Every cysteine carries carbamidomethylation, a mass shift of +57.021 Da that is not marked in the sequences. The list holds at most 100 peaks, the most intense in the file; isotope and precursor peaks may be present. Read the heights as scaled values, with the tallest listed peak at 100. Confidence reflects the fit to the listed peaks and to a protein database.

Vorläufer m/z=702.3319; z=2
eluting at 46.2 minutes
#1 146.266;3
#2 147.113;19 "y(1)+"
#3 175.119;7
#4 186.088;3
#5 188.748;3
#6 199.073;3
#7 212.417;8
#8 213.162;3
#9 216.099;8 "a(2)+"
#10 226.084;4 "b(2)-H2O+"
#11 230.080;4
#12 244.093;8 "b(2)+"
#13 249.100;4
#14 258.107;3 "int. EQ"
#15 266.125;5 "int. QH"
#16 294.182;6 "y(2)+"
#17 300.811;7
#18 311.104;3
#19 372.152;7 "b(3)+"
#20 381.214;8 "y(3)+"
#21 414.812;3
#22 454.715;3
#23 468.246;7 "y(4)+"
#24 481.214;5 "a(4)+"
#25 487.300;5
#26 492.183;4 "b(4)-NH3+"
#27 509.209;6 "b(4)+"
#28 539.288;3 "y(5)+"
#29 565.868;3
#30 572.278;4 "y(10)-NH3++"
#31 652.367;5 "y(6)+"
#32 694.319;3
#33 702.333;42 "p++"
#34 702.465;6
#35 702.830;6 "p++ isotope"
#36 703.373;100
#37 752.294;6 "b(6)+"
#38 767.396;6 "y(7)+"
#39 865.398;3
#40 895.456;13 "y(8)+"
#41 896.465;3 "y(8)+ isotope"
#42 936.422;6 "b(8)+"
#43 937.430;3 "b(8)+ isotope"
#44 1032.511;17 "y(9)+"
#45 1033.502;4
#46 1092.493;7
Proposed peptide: NEQHQDLASSFK (confident, 99%)
Mods: none | Chemical formula: C59H90N18O22 | Mass error: +1.1 ppm | Intensity explained: 52% | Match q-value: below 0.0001 | Observed mass: 1402.649 Da | Stretches of unproven order: N1-E2

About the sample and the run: This sample is of Rattus norvegicus origin. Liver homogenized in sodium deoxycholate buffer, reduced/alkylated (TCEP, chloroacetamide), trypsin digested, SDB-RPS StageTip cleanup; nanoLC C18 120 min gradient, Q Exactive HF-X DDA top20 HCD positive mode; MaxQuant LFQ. Recorded for this sample: strain: Sprague-Dawley; material: liver; treatment: none (standard diet alone); dose: 0 mg/kg body weight; medium: standard diet; time: 12 weeks. Proteins were proteolysed with trypsin. Acquired with HCD fragmentation.